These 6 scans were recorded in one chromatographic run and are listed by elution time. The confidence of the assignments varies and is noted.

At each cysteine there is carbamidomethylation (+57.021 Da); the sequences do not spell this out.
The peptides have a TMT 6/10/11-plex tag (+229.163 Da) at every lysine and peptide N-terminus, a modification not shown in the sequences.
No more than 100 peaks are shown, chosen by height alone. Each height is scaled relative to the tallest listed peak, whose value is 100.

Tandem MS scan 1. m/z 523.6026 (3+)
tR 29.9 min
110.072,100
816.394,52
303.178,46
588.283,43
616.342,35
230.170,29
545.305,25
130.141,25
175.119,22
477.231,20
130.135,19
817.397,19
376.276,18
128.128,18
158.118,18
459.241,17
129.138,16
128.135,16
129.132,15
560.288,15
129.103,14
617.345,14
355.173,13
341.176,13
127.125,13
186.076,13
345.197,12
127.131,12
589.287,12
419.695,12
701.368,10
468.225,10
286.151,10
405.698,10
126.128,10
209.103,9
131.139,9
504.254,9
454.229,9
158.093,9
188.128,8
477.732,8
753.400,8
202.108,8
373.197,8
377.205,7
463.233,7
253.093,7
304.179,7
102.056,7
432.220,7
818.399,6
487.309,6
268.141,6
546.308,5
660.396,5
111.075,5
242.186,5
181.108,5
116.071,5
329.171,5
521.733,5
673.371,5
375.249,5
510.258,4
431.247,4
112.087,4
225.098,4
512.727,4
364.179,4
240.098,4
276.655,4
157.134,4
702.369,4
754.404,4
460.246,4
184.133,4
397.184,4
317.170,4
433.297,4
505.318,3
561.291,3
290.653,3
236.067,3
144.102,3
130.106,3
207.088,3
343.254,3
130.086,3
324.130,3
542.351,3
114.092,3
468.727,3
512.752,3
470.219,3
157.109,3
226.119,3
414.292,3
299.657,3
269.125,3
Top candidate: DNELN(deam)HAIEQR
Chance of being right: 0.99
Other contenders: -
Monoisotopic mass: 1567.7793 Da; Bonds covered: 10 of 10; Protein match: Myopalladin (Mypn, Q5DTJ9); Protein's organism: Mus musculus
Peak annotations:
- y1, 175.119
- y2, 303.178
- y3, 432.220
- y4, 545.305
- y5, 616.342
- y6, 753.400
- y6^2, 377.205
- b1, 345.197
- b2, 459.241
- b3, 588.283
- b4, 701.368
- b5, 816.394
- b6^2, 477.231
- b7^2, 512.752
- y1-H2O, 157.109
- y1-NH3, 158.093
- y2-NH3, 286.151
- b6-H2O^2, 468.225
- a2, 431.247
- a3, 560.288
- a4, 673.371
- int(HA-CO), 181.108
- int(HA), 209.103
- int(N(deam)H-CO), 225.098
- int(N(deam)H), 253.093
- int(N(deam)HA), 324.130
- immonium E, 102.056
- immonium H, 110.072
- immonium R-NH3, 112.087
- cleaved tag, 230.170
- reporter, 126.128
- reporter, 127.125
- reporter, 127.131
- reporter, 128.128
- reporter, 128.135
- reporter, 129.132
- reporter, 129.138
- reporter, 130.135
- reporter, 130.141
- reporter, 131.139
- immonium H 13C, 111.075
- y2 13C, 304.179
- b2 13C, 460.246
- b6-H2O^2 13C, 468.727
- b6^2 13C, 477.732
- y4 13C, 546.308
- a3 13C, 561.291
- b3 13C, 589.287
- y5 13C, 617.345
- b4 13C, 702.369
- y6 13C, 754.404
- b5 13C, 817.397
- b5 13C2, 818.399

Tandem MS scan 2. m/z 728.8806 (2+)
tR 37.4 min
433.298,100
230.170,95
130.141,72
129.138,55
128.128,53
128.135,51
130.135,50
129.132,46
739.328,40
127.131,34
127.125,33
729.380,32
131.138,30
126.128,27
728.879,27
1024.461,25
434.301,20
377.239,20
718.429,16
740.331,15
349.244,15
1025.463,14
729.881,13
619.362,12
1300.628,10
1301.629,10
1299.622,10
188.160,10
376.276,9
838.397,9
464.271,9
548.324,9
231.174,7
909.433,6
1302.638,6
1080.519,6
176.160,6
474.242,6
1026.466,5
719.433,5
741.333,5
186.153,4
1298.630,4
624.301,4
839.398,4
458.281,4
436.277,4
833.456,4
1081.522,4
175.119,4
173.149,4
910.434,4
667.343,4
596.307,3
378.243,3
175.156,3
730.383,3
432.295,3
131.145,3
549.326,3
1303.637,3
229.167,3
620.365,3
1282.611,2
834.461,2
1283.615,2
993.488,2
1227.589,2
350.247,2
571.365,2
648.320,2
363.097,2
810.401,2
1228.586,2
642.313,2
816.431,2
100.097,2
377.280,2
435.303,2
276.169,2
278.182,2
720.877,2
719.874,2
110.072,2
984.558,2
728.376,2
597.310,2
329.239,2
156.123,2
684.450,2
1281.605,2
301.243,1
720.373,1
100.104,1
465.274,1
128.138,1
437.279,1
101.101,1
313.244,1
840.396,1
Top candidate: FSCDVADGK
Chance of being right: 0.99
Other contenders: -
Monoisotopic mass: 1455.7434 Da; Bonds covered: 8 of 8; Protein match: Glycogen debranching enzyme (Agl, F8VPN4); Protein's organism: Mus musculus
Peak annotations:
- y1, 376.276
- y2, 433.298
- y3, 548.324
- y4, 619.362
- y5, 718.429
- y6, 833.456
- y7, 993.488
- y8, 1080.519
- b1, 377.239
- b2, 464.271
- b3, 624.301
- b4, 739.328
- b5, 838.397
- b6, 909.433
- b7, 1024.461
- y6-NH3, 816.431
- a1, 349.244
- a2, 436.277
- a3, 596.307
- a5, 810.401
- parent-H2O^2, 719.874
- parent^2, 728.879
- int(SCD), 363.097
- cleaved tag, 230.170
- reporter, 126.128
- reporter, 127.125
- reporter, 127.131
- reporter, 128.128
- reporter, 128.135
- reporter, 128.138
- reporter, 129.132
- reporter, 129.138
- reporter, 130.135
- reporter, 130.141
- reporter, 131.138
- reporter, 131.145
- cleaved tag 13C, 231.174
- a1 13C, 350.247
- y1 13C, 377.280
- b1 13C, 378.243
- y2 13C, 434.301
- y2 13C2, 435.303
- a2 13C, 437.279
- b2 13C, 465.274
- y3 13C, 549.326
- a3 13C, 597.310
- y4 13C, 620.365
- y5 13C, 719.433
- parent-H2O^2 13C, 720.373
- parent-H2O^2 13C2, 720.877
- parent^2 13C, 729.380
- parent^2 13C2, 729.881
- parent^2 13C3, 730.383
- b4 13C, 740.331
- b4 13C2, 741.333
- y6 13C, 834.461
- b5 13C, 839.398
- b5 13C2, 840.396
- b6 13C, 910.434
- b7 13C, 1025.463
- b7 13C2, 1026.466
- y8 13C, 1081.522

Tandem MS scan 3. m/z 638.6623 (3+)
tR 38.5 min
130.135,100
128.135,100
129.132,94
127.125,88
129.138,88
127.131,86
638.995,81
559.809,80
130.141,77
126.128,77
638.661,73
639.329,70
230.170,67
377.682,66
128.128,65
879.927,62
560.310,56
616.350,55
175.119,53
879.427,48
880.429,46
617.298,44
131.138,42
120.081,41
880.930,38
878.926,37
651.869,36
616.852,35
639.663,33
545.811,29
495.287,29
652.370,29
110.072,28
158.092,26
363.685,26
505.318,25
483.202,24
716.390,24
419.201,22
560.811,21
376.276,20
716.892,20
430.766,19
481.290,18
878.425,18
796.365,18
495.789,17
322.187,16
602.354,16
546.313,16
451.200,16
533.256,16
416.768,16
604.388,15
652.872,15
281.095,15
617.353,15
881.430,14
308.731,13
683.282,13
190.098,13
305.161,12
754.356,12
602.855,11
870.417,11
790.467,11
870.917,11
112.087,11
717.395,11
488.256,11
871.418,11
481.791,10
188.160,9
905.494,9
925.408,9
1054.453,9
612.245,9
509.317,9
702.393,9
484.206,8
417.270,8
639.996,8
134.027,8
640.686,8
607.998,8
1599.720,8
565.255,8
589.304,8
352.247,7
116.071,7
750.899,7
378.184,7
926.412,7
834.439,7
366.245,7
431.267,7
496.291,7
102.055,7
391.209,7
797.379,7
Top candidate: no reliable match

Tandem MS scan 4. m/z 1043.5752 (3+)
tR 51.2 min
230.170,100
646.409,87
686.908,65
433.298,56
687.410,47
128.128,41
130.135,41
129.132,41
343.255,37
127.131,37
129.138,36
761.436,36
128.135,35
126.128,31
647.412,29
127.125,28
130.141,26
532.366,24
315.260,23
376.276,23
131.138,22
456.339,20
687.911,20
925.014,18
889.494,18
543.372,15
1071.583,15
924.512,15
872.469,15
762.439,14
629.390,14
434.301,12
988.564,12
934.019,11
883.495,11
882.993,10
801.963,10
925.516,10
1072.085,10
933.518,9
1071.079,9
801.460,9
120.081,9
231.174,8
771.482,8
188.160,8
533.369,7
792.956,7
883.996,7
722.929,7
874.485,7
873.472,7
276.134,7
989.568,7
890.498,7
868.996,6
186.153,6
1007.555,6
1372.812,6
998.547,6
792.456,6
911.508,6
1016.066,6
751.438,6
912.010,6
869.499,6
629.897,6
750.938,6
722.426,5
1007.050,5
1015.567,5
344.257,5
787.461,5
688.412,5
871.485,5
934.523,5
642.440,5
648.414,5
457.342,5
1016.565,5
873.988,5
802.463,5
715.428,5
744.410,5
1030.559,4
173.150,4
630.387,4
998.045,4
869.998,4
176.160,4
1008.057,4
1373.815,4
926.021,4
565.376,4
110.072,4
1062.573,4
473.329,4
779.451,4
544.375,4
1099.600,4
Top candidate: ILSVEKEDAGTYTFQVQN(deam)NVGK
Chance of being right: 0.95
Other contenders: -
Monoisotopic mass: 3127.7010 Da; Bonds covered: 20 of 21; Protein match: Titin (Ttn, A2ASS6); Protein's organism: Mus musculus
Peak annotations:
- y1, 376.276
- y2, 433.298
- y3, 532.366
- y4, 646.409
- y5, 761.436
- y6, 889.494
- y7, 988.564
- b1, 343.255
- b2, 456.339
- b3, 543.372
- b4, 642.440
- b5, 771.482
- b7^2, 629.390
- b8, 1372.812
- b8^2, 686.908
- b9^2, 722.426
- b10^2, 750.938
- b11^2, 801.460
- b12^2, 882.993
- b13^2, 933.518
- b14^2, 1007.050
- b15^2, 1071.079
- y5-NH3, 744.410
- y6-NH3, 872.469
- y8-NH3, 1099.600
- b11-H2O^2, 792.456
- b11-NH3^2, 792.956
- b12-H2O^2, 873.988
- b12-NH3^2, 874.485
- b13-H2O^2, 924.512
- b14-H2O^2, 998.045
- b14-NH3^2, 998.547
- b15-NH3^2, 1062.573
- a1, 315.260
- int(FQ), 276.134
- immonium F, 120.081
- cleaved tag, 230.170
- reporter, 126.128
- reporter, 127.125
- reporter, 127.131
- reporter, 128.128
- reporter, 128.135
- reporter, 129.132
- reporter, 129.138
- reporter, 130.135
- reporter, 130.141
- reporter, 131.138
- cleaved tag 13C, 231.174
- b1 13C, 344.257
- y2 13C, 434.301
- b2 13C, 457.342
- y3 13C, 533.369
- b3 13C, 544.375
- b7^2 13C, 629.897
- y4 13C, 647.412
- y4 13C2, 648.414
- b8^2 13C, 687.410
- b8^2 13C2, 687.911
- b8^2 13C3, 688.412
- b9^2 13C, 722.929
- b10^2 13C, 751.438
- y5 13C, 762.439
- b11^2 13C, 801.963
- b11^2 13C2, 802.463
- y6-NH3 13C, 873.472
- b12^2 13C, 883.495
- b12^2 13C2, 883.996
- y6 13C, 890.498
- b13-H2O^2 13C, 925.014
- b13-H2O^2 13C2, 925.516
- b13-H2O^2 13C3, 926.021
- b13^2 13C, 934.019
- b13^2 13C2, 934.523
- y7 13C, 989.568
- b14^2 13C, 1007.555
- b14^2 13C2, 1008.057
- b15^2 13C, 1071.583
- b15^2 13C2, 1072.085
- b8 13C, 1373.815

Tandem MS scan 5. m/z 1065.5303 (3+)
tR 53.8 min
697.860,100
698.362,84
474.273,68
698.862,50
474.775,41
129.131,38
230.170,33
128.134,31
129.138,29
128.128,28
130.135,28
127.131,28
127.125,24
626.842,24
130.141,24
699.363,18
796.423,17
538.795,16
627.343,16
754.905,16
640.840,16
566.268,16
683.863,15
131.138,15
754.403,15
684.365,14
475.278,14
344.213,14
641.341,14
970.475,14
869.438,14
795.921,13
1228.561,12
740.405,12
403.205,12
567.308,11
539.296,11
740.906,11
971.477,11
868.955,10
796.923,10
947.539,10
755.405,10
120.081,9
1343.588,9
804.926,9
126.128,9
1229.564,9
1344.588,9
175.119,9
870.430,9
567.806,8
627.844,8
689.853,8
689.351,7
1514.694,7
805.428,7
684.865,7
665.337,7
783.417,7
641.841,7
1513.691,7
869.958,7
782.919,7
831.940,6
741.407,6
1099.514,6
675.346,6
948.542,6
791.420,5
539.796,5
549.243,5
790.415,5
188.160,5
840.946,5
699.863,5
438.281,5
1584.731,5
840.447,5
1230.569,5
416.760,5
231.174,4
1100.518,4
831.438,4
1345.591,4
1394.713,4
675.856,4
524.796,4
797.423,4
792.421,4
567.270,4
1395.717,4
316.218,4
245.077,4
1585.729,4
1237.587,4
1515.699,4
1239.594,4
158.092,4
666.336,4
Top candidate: NMKDEGFNITAGIDEETGFVYGGNR as its M+2 isotope
Chance of being right: 0.99
Other contenders: -
Monoisotopic mass: 3191.5599 Da; Bonds covered: 19 of 24; Protein match: Glycogen debranching enzyme (Agl, F8VPN4); Protein's organism: Mus musculus
Peak annotations:
- y1, 175.119
- y4, 403.205
- y5, 566.268
- y6, 665.337
- y9, 970.475
- y10, 1099.514
- y11, 1228.561
- y12, 1343.588
- y14, 1513.691
- y15, 1584.731
- b1, 344.213
- b3^2, 416.760
- b4, 947.539
- b4^2, 474.273
- b5^2, 538.795
- b6^2, 567.308
- b7^2, 640.840
- b8, 1394.713
- b8^2, 697.860
- b9^2, 754.403
- b10^2, 804.926
- b11^2, 840.447
- b12^2, 868.955
- y1-NH3, 158.092
- y5-NH3, 549.243
- b8-NH3^2, 689.351
- b10-H2O^2, 795.921
- b11-H2O^2, 831.438
- b11-NH3^2, 831.940
- a1, 316.218
- int(DE), 245.077
- immonium F, 120.081
- cleaved tag, 230.170
- reporter, 126.128
- reporter, 127.125
- reporter, 127.131
- reporter, 128.128
- reporter, 128.134
- reporter, 129.131
- reporter, 129.138
- reporter, 130.135
- reporter, 130.141
- reporter, 131.138
- cleaved tag 13C, 231.174
- b4^2 13C, 474.775
- b4^2 13C2, 475.278
- b5^2 13C, 539.296
- b5^2 13C2, 539.796
- y5 13C, 567.270
- b6^2 13C, 567.806
- b7^2 13C, 641.341
- b7^2 13C2, 641.841
- y6 13C, 666.336
- b8-NH3^2 13C, 689.853
- b8^2 13C, 698.362
- b8^2 13C2, 698.862
- b8^2 13C3, 699.363
- b9^2 13C, 754.905
- b9^2 13C2, 755.405
- b10-H2O^2 13C, 796.423
- b10-H2O^2 13C2, 796.923
- b10-H2O^2 13C3, 797.423
- b10^2 13C, 805.428
- b11^2 13C, 840.946
- b4 13C, 948.542
- y9 13C, 971.477
- y10 13C, 1100.518
- y11 13C, 1229.564
- y11 13C2, 1230.569
- y12 13C, 1344.588
- y12 13C2, 1345.591
- b8 13C, 1395.717
- y14 13C, 1514.694
- y14 13C2, 1515.699
- y15 13C, 1585.729

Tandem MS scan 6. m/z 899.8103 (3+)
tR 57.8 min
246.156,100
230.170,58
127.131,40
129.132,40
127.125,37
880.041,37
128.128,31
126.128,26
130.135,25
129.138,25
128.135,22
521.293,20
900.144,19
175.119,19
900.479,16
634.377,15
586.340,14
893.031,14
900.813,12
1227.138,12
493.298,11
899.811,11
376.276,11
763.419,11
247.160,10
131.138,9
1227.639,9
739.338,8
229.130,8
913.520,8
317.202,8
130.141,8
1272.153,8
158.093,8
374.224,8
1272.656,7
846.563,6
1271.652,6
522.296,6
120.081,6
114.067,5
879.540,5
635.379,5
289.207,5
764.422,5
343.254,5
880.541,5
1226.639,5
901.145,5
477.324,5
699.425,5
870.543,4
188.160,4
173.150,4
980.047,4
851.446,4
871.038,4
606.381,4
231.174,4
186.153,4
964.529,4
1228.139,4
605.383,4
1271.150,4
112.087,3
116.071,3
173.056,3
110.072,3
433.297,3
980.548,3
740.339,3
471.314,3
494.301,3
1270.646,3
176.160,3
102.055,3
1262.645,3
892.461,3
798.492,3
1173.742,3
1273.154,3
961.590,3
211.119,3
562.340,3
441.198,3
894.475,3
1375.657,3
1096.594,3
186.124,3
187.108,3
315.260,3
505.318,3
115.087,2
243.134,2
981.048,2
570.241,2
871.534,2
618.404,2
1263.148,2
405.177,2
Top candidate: SGFIEED(-h2o)ELGSILKGFSSDAR
Chance of being right: 0.80
Other contenders: SGFIEEDE(-h2o)LGSILKGFSSDAR - 0.10
Too few site-determining ions to place the modification firmly.
Protein match: Parvalbumin alpha (Pvalb, P32848); Protein's organism: Mus musculus
Peak annotations (top candidate):
- y1, 175.119
- y2, 246.156
- y7, 739.338
- y8, 1096.594
- b1, 317.202
- b2, 374.224
- b3, 521.293
- b4, 634.377
- b5, 763.419
- b6, 892.461
- b11, 1375.657
- b14^2, 980.047
- b19^2, 1226.639
- y1-NH3, 158.093
- y2-NH3, 229.130
- a1, 289.207
- a3, 493.298
- a4, 606.381
- parent^3, 899.811
- int(IE), 243.134
- immonium E, 102.055
- immonium R-NH3, 112.087
- immonium F, 120.081
- cleaved tag, 230.170
- reporter, 126.128
- reporter, 127.125
- reporter, 127.131
- reporter, 128.128
- reporter, 128.135
- reporter, 129.132
- reporter, 129.138
- reporter, 130.135
- reporter, 130.141
- reporter, 131.138
- cleaved tag 13C, 231.174
- y2 13C, 247.160
- a3 13C, 494.301
- b3 13C, 522.296
- b4 13C, 635.379
- y7 13C, 740.339
- b5 13C, 764.422
- parent^3 13C, 900.144
- parent^3 13C2, 900.479
- parent^3 13C3, 900.813
- b14^2 13C, 980.548
- b14^2 13C2, 981.048
- b19^2 13C, 1227.138
- b19^2 13C2, 1227.639
- b19^2 13C3, 1228.139

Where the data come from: Sample origin: Mus musculus. Sample conditions: strain: C57BL/6 background; material: tibialis anterior muscle; health: mixed: healthy and Duchenne muscular dystrophy models; time: 16 weeks of age; multiplexed genotypes: wild type, mdx, mdx52 (3 mice each); fraction: IEF fraction 29. The digestion used trypsin. Mass spectrometer Q Exactive, fragmentation HCD.